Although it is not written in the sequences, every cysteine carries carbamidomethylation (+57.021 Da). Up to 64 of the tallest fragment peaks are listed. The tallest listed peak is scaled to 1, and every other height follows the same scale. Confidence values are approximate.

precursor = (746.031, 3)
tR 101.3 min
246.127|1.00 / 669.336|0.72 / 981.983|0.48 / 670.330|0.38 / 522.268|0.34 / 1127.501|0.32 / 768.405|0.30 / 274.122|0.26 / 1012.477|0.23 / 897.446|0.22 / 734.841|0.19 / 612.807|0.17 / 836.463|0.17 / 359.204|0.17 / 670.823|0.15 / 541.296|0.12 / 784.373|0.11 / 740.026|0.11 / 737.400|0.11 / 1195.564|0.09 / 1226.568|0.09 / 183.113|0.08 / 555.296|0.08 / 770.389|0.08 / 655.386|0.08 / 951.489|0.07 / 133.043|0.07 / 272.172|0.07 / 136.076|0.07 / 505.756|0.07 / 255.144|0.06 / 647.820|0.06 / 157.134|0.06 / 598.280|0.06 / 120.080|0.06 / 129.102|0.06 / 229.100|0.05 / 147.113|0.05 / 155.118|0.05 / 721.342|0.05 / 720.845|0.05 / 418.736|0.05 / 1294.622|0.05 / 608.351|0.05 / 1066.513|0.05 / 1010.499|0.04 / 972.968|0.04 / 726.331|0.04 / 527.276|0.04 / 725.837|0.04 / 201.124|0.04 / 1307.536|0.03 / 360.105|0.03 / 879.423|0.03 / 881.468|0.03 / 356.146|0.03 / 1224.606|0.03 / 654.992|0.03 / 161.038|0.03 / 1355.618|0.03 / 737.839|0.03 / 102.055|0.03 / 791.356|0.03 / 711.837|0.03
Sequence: CLPRKPEEVDDEVFYSPR
Match confidence: high, 99%
Lower-ranked matches: none close
PTMs: only the fixed ones
Theoretical neutral mass: 2235.0630 Da
Cleavages seen: 13 of 17
Protein match: Ornithine transcarbamylase, mitochondrial (OTC, P00480)
Fragment matches:
a2: 246.127
y5: 669.336
y16++: 981.983
y4: 522.268
y9: 1127.501
y6: 768.405
b2: 274.122
y8: 1012.477
y7: 897.446
b12++: 734.841
b10++: 612.807
y3: 359.204
b13++: 784.373
precursor-H2O+++: 740.026
y10: 1226.568
b9++: 555.296
a1: 133.043
y2: 272.172
imm(Y): 136.076
b8++: 505.756
y2-NH3: 255.144
imm(F): 120.080
int PRKPE: 608.351
y16-H2O++: 972.968
b12-NH3++: 726.331
b4: 527.276
b12-H2O++: 725.837
int DDE: 360.105
b7: 881.468
int PEE: 356.146
b10: 1224.606
y16+++: 654.992
y11: 1355.618
imm(E): 102.055
y13++: 791.356

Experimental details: Species of origin: Homo sapiens. Experimental condition: method: Q Exactive, LC-MS/MS. Fragmentation was carried out by HCD.